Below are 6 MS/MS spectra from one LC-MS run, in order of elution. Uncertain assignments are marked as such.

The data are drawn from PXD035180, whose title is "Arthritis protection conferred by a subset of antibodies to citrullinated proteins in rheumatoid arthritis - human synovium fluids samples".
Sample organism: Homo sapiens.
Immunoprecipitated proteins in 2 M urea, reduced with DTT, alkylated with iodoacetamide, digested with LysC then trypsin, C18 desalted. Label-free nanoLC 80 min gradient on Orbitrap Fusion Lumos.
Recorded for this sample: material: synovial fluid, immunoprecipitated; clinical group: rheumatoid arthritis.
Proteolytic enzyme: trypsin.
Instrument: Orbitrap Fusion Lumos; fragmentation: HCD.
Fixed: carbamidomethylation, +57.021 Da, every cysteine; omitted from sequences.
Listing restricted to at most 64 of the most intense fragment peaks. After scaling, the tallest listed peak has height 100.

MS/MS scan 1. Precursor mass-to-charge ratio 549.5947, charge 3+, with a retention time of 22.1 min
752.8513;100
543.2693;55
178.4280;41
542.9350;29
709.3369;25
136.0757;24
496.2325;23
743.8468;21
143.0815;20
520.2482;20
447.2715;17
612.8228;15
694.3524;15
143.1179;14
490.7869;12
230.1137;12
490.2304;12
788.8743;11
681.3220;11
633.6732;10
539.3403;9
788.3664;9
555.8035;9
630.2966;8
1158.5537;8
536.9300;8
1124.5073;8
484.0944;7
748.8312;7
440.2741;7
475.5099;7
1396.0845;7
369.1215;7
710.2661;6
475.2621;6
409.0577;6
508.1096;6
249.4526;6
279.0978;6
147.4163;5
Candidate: AASGTTGTYQEW(kyn)KDK
How sure: 35%
Peak annotations: 136.0757 -> imm. Y | 143.0815 -> b2 | 230.1137 -> b3 | 630.2966 -> y10++ | 709.3369 -> y12++ | 743.8468 -> y13-H2O++ | 752.8513 -> y13++ | 788.3664 -> y14++ | 788.8743 -> y14++ isotope | 1158.5537 -> y9

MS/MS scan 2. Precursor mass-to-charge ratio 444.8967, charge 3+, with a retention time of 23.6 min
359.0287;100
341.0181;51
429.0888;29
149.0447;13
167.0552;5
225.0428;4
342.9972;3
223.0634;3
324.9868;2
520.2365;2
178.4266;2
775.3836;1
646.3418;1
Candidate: KGNVATEIS(fo)TER
How sure: 20%
Close rivals: KGNVATEIST(fo)ER (prob. 10%)
Peak annotations (top candidate): 520.2365 -> y4

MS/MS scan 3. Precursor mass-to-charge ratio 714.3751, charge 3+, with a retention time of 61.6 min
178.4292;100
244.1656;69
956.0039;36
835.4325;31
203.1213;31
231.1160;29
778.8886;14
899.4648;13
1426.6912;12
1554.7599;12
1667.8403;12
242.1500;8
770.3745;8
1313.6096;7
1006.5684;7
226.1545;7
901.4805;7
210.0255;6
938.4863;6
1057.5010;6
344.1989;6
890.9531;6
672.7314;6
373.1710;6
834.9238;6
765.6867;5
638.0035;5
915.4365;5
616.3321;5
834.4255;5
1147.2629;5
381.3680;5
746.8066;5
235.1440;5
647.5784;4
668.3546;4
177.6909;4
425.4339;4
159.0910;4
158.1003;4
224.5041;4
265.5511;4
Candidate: MVLQLQQGDQVWVEKDPK
How sure: 90%
Mass error: +2.2 ppm; Matched intensity: 54%; Residues the ladder does not order: M1-V2, Q6-V11, W12-V13, E14-D16, P17-K18
Peak annotations: 159.0910 -> imm. W | 203.1213 -> a2 | 226.1545 -> y2-H2O | 231.1160 -> b2 | 235.1440 -> y4-H2O++ | 242.1500 -> internal LQ | 244.1656 -> y2 | 344.1989 -> b3 | 373.1710 -> internal EKD | 616.3321 -> y5 | 770.3745 -> y13-NH3++ | 778.8886 -> y13++ | 835.4325 -> y14++ | 890.9531 -> y15-NH3++ | 899.4648 -> y15++ | 901.4805 -> y7 | 956.0039 -> y16++

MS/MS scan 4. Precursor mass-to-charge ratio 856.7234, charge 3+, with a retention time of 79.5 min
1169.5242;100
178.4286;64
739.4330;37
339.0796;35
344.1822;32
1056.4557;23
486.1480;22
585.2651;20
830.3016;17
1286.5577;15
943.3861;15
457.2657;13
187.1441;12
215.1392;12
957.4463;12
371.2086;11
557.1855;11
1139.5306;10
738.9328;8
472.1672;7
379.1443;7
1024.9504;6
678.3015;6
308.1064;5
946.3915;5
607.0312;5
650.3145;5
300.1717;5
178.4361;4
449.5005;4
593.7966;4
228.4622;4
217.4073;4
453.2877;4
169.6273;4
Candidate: TLEIPGNSDPN(deam)M(ox)IPDGDFNSYVR
How sure: 40%
Close rivals: TLEIPGN(deam)SDPNM(ox)IPDGDFNSYVR (prob. 35%); TLEIP(ox)GN(deam)SDPNMIPDGDFNSYVR (prob. 10%)
Peak annotations (top candidate): 187.1441 -> a2 | 215.1392 -> b2 | 344.1822 -> b3 | 457.2657 -> b4 | 585.2651 -> y10++ | 957.4463 -> y8 | 1056.4557 -> y19++ | 1139.5306 -> b11 | 1169.5242 -> y10 | 1286.5577 -> b12

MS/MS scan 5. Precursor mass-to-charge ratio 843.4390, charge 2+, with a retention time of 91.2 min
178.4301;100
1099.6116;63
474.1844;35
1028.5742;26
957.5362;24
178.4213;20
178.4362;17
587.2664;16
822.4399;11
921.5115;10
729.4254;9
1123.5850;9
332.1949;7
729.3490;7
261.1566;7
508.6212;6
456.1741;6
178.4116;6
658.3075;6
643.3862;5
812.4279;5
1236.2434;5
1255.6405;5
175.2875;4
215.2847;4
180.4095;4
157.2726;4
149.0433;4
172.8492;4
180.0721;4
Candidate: (fo)-SVSDGIAALDLNAVANK
How sure: 65%
Close rivals: S(fo)VSDGIAALDLNAVANK (prob. 10%); SVS(fo)DGIAALDLNAVANK (prob. 10%)
Peak annotations (top candidate): 261.1566 -> y2 | 332.1949 -> y3 | 456.1741 -> b5-H2O | 474.1844 -> b5 | 587.2664 -> b6 | 658.3075 -> b7 | 729.3490 -> b8 | 729.4254 -> y7 | 957.5362 -> y9 | 1028.5742 -> y10 | 1099.6116 -> y11 | 1255.6405 -> b13

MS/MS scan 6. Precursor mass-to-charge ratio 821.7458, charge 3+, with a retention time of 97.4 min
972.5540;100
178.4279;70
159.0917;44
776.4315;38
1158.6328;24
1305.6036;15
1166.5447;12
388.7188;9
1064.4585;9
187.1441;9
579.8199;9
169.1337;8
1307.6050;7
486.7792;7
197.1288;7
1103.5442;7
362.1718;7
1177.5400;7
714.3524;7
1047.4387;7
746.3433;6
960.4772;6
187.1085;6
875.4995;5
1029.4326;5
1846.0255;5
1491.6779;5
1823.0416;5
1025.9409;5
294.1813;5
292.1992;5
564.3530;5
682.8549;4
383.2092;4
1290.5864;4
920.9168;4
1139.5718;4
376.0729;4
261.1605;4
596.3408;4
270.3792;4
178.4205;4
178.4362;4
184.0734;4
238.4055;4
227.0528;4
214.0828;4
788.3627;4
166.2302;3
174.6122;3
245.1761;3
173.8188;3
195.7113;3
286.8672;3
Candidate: TIDQM(diox)LNSELQWPVPDIYLR
How sure: 35%
Peak annotations: 159.0917 -> imm. W | 187.1441 -> a2 | 197.1288 -> b2-H2O | 294.1813 -> internal PVP | 383.2092 -> internal WPV | 388.7188 -> y6++ | 486.7792 -> y8++ | 564.3530 -> y4 | 579.8199 -> y9++ | 776.4315 -> y6 | 875.4995 -> y7 | 972.5540 -> y8 | 1047.4387 -> b9-NH3 | 1064.4585 -> b9 | 1158.6328 -> y9 | 1177.5400 -> b10 | 1305.6036 -> b11 | 1491.6779 -> b12